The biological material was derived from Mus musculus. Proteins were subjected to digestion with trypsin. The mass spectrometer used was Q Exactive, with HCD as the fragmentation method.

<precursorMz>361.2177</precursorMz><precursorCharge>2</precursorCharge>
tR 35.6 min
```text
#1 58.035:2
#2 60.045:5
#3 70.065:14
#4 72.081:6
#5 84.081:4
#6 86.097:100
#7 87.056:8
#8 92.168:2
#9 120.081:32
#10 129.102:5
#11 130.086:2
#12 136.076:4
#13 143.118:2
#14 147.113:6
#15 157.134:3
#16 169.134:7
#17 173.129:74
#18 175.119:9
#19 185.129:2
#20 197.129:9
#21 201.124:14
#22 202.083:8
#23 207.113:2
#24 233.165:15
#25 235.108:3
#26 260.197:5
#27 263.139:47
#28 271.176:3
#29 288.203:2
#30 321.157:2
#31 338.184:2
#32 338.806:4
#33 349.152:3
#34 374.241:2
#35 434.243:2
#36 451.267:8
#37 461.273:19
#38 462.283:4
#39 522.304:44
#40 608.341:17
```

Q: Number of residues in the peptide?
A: 7 amino acid residues.

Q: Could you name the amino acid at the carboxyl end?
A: Lysine, written K.

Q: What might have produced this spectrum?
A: IAYLGGK (prob. 95%)

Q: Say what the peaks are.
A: 84.081: imm(K-NH3); 86.097: imm(L/I); 129.102: y1-H2O; 130.086: y1-NH3; 136.076: imm(Y); 147.113: y1; 157.134: a2; 185.129: b2; 374.241: y4; 461.273: b4; 608.341: y6